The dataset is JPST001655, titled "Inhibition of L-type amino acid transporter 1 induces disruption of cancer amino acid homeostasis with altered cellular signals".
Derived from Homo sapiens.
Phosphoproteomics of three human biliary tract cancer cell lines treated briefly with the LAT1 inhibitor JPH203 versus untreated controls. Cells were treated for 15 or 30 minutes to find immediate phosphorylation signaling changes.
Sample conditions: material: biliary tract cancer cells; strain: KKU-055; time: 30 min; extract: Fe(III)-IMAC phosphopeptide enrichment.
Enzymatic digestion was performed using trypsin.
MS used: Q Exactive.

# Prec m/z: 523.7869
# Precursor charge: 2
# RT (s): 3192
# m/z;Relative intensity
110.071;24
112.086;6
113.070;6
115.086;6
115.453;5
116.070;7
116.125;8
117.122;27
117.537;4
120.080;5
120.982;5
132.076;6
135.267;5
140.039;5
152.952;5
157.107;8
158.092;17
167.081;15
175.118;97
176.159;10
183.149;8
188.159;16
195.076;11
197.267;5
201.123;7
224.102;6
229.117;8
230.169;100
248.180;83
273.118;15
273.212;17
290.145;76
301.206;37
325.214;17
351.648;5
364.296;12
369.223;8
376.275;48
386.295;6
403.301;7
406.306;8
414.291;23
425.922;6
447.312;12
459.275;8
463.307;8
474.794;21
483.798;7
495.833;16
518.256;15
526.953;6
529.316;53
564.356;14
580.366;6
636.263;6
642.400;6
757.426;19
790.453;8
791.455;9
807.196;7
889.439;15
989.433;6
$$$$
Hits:
- (tmt)-ALDLDDR, 0.99
Mods: a TMT 6/10/11-plex tag on the N-terminus
Calculated monoisotopic mass: 1045.5607 Da
Share of listed intensity explained: 48%
Source protein: BRCA1-A complex subunit Abraxas 1 (ABRAXAS1, Q6UWZ7)
Protein positions: 348-354
Organism: Homo sapiens
Precursor neutral mass: 1045.559 Da
Order not shown by the fragments: none
Peak identities: 230.17 is whole tag, 175.12 is y(1), 290.15 is y(2), 529.32 is b(3), 301.21 is b(1), 414.29 is b(2), 757.43 is b(5), 158.09 is y(1)-NH3, 273.21 is a(1), 273.12 is y(2)-NH3, 518.26 is y(4), 157.11 is y(1)-H2O, 386.30 is a(2), 642.40 is b(4), 112.09 is imm. R-NH3